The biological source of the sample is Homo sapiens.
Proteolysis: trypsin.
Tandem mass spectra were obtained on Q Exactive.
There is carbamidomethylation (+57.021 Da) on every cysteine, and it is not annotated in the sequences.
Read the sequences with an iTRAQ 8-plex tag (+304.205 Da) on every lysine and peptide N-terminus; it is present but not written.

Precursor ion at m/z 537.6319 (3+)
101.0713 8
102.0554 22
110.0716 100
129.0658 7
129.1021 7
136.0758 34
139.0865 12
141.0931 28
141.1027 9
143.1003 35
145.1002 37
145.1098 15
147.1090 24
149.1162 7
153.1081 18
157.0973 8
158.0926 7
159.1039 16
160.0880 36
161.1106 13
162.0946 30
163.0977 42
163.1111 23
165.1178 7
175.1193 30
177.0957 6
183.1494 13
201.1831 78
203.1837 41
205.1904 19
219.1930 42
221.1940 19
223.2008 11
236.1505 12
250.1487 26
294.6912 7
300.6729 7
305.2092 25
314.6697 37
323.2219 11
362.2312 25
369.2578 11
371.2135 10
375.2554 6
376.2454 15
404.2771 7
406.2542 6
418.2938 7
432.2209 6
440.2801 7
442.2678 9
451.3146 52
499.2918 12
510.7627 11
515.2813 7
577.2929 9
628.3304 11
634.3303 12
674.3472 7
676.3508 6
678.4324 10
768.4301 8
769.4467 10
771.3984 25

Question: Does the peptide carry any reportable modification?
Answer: Nope.

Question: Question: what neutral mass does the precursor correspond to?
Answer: With 1.00728 as the proton mass, (m/z − 1.00728) × 3 = 1609.874 Da.

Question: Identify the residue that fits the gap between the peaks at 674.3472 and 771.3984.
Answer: Difference 97.0512, in line with proline (P) (residue mass 97.0528).

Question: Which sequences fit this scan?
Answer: GHELVPLEQER - almost certain, 99%

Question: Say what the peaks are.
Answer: 101.0713 (Q immonium); 102.0554 (E immonium); 110.0716 (H immonium); 158.0926 (y1-NH3); 175.1193 (y1); 250.1487 (b2(2+)); 314.6697 (b3(2+)); 362.2312 (b1); 371.2135 (b4(2+)); 432.2209 (y3); 499.2918 (b2); 628.3304 (b3); 674.3472 (y5); 771.3984 (y6)

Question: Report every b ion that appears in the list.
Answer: b1, b2, b3 and b4.

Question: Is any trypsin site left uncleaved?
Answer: No site was missed.

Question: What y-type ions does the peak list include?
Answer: y1, y3, y5 and y6.

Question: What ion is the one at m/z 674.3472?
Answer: Identity of m/z 674.3472: y5 - the last 5 residues (LEQER), charge 1+.